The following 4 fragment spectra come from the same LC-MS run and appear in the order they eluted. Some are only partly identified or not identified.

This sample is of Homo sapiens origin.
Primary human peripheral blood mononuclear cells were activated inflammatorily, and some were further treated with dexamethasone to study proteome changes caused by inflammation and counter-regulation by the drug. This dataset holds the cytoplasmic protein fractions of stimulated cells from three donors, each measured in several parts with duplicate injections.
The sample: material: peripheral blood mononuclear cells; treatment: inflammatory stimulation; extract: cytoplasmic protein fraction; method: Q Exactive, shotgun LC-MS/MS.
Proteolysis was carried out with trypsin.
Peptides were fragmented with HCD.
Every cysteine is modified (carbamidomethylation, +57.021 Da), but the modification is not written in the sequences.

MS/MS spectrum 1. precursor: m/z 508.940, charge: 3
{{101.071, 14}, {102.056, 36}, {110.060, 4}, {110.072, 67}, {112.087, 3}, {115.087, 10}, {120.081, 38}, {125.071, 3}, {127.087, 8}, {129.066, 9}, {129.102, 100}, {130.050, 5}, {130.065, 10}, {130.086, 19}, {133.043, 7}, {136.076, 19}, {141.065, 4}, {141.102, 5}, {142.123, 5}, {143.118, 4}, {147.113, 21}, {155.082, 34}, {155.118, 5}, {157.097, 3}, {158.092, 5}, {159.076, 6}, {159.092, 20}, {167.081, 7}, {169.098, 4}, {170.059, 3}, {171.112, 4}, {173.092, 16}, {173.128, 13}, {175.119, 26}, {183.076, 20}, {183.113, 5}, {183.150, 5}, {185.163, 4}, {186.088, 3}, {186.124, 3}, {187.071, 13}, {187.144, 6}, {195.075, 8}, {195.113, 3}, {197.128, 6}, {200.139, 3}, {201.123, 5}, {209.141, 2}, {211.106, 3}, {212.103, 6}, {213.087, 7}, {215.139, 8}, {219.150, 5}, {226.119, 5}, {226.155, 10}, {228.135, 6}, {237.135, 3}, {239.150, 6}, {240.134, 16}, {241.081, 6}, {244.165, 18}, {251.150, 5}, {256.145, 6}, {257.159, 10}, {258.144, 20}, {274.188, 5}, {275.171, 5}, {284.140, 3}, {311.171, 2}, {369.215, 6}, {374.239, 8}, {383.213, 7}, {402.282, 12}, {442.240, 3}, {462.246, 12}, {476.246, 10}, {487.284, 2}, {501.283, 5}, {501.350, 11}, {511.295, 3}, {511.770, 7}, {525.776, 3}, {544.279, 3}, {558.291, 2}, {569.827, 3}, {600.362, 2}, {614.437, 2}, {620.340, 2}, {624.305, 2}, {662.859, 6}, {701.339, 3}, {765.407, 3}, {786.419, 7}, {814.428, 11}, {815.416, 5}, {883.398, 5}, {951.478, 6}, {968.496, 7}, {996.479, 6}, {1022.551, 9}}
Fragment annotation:
147.113 y1
275.171 y2
374.239 y3
511.295 y4
442.240 y7++
569.827 y9++
662.859 y11++
129.102 y1-H2O
130.086 y1-NH3
257.159 y2-H2O
258.144 y2-NH3
1022.551 y8-NH3
183.076 b2-H2O
624.305 b6-H2O
883.398 b8-H2O
996.479 b9-H2O
102.056 a1
173.092 a2
101.071 immonium Q
110.072 immonium H
112.087 immonium R-NH3
133.043 immonium C(cam)
Possible sequences:
#1 EAGEVRVCLHVQK, probable
Elemental formula: C64H109N21O20S
Share of listed intensity explained: 41%
Precursor neutral mass: 1523.798 Da
Order not fixed by the main ion series: E1-A2, G3-E4, V5-R6, V7-L9

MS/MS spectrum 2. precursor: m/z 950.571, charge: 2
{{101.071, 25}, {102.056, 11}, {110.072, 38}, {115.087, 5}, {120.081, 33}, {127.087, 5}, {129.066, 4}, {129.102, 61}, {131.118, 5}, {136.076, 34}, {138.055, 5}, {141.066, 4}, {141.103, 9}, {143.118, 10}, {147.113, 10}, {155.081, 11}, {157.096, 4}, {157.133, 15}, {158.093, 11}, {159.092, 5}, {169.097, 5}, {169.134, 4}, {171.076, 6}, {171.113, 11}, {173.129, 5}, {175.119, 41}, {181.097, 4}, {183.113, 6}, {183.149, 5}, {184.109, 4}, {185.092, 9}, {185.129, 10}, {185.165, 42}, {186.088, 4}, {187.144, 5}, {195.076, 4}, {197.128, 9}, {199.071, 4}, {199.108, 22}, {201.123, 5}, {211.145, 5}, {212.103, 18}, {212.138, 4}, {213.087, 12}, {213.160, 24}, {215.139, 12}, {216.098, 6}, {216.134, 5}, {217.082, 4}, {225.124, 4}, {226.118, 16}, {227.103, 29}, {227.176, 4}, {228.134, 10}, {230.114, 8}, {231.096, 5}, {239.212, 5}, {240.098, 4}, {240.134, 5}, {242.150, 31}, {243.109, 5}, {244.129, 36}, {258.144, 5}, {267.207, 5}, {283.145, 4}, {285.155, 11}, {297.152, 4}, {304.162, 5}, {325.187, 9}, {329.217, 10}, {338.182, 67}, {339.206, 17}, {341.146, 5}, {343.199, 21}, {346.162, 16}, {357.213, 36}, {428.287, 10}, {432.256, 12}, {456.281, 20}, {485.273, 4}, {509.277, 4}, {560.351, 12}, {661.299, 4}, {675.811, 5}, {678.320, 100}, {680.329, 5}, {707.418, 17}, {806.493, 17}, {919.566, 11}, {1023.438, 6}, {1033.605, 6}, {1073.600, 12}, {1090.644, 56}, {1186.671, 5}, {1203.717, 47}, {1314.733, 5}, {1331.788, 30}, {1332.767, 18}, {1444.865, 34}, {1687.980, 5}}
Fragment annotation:
175.119 y1
304.162 y2
432.256 y3
560.351 y4
707.418 y5
806.493 y6
919.566 y7
1033.605 y8
1090.644 y9
1203.717 y10
1331.788 y11
1444.865 y12
1687.980 y15
213.160 b2
357.213 b4
456.281 b5
158.093 y1-NH3
1073.600 y9-NH3
1314.733 y11-NH3
339.206 b4-H2O
185.165 a2
329.217 a4
428.287 a5
226.118 internal-SGV-H2O
240.134 internal-ISG-H2O
244.129 internal-SGV
258.144 internal-ISG
285.155 internal-LGN
101.071 immonium Q
102.056 immonium E
120.081 immonium F
Possible sequences:
#1 VISGVLQLGNIVFKKER, secure
Elemental formula: C87H150N24O23
Share of listed intensity explained: 44%
Precursor neutral mass: 1899.127 Da
Order not fixed by the main ion series: V1-I2, S3-G4

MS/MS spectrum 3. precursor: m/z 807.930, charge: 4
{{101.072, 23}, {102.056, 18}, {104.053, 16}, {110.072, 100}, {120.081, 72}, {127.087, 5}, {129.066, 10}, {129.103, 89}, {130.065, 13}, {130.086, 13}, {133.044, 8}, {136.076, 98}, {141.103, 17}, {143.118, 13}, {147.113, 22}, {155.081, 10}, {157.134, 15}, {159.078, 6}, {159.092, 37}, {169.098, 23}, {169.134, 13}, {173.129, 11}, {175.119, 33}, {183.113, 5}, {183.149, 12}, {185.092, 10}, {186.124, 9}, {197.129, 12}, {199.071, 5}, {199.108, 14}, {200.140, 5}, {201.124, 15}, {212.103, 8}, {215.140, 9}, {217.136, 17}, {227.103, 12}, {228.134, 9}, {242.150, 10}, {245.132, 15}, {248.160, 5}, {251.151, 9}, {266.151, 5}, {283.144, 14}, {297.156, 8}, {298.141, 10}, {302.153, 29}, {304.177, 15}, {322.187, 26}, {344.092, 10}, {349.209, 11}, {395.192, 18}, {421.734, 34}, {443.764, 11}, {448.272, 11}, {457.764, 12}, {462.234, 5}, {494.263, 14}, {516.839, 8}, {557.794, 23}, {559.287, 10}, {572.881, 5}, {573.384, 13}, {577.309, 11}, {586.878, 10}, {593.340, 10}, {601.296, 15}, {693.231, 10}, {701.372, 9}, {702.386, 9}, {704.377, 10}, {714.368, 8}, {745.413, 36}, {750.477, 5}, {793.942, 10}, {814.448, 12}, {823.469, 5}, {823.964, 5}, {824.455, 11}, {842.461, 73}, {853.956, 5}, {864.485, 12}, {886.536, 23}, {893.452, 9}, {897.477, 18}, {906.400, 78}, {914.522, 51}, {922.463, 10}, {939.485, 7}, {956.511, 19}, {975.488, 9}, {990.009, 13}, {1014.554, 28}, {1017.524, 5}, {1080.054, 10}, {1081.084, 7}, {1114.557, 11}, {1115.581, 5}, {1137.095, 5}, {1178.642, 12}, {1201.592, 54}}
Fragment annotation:
147.113 y1
248.160 y2
349.209 y3
448.272 y4
745.413 y7
842.461 y8
421.734 y8++
956.511 y9
322.187 b3
704.377 b6
914.522 b8
457.764 b8++
864.485 b15++
1137.095 b19++
129.103 y1-H2O
130.086 y1-NH3
824.455 y8-H2O
939.485 y9-NH3
304.177 b3-H2O
157.134 a2
266.151 internal-PPA
298.141 internal-PAE
395.192 internal-PPAE
494.263 internal-PPAEV
593.340 internal-PREPL
701.372 internal-PPIQQH
101.072 immonium Q
102.056 immonium E
104.053 immonium M
110.072 immonium H
159.092 immonium W
Possible sequences:
#1 ALHPREPLPPIQQHIWN(+0.98)MLNPPAEVTTK, uncertain
#2 ALHPREPLPPIQQHIWNMLNPPAEVTTK as its M+1 isotope, outside chance
#3 ALHPREPLPPIQQHIWNMLN(+0.98)PPAEVTTK, outside chance
Precursor neutral mass: 3227.691 Da

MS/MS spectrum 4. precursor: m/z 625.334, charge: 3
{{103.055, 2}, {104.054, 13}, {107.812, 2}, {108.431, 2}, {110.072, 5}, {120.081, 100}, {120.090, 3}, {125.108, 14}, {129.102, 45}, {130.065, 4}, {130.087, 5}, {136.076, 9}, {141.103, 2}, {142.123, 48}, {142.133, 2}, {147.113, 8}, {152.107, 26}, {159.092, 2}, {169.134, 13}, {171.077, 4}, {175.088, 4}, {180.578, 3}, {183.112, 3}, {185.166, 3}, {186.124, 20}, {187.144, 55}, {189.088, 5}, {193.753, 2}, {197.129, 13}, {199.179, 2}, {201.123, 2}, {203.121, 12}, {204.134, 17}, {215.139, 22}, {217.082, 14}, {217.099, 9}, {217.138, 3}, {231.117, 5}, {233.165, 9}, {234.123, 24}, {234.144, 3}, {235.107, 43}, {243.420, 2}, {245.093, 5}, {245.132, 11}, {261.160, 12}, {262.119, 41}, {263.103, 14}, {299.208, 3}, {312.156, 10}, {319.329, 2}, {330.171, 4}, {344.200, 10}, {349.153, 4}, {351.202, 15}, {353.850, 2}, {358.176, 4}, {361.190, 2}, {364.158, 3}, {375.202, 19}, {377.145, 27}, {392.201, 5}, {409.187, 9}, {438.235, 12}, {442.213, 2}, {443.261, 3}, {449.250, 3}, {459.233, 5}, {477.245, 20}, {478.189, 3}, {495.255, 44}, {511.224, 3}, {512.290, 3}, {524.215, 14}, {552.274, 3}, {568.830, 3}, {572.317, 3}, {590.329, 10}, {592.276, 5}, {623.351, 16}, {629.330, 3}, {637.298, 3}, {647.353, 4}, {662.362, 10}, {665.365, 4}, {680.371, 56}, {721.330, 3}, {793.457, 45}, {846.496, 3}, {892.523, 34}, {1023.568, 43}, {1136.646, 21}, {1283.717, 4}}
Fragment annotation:
147.113 y1
204.134 y2
351.202 y3
438.235 y4
495.255 y5
623.351 y6
680.371 y7
793.457 y8
892.523 y9
1023.568 y10
512.290 y10++
1136.646 y11
568.830 y11++
1283.717 y12
215.139 b2
129.102 y1-H2O
130.087 y1-NH3
186.124 y2-H2O
477.245 y5-H2O
662.362 y7-H2O
197.129 b2-H2O
312.156 b3-H2O
187.144 a2
189.088 internal-TD-CO
203.121 internal-MV-CO
217.082 internal-TD
217.099 internal-SF-H2O
217.138 internal-LM-CO
231.117 internal-MV
233.165 internal-FL-CO
234.123 internal-FN-CO
235.107 internal-SF
245.132 internal-LM
261.160 internal-FL
262.119 internal-FN
263.103 internal-DF
299.208 internal-LGK
344.200 internal-LMV
349.153 internal-GSFG
375.202 internal-NFL
377.145 internal-DFN
392.201 internal-FLM
409.187 internal-FNF
478.189 internal-TDFN
524.215 internal-DFNF
104.054 immonium M
120.081 immonium F
Possible sequences:
#1 LTDFNFLMVLGKGSFGK, secure
Elemental formula: C88H136N20O23S
Share of listed intensity explained: 79%
Precursor neutral mass: 1872.980 Da
Order not fixed by the main ion series: L1-T2, D3-N5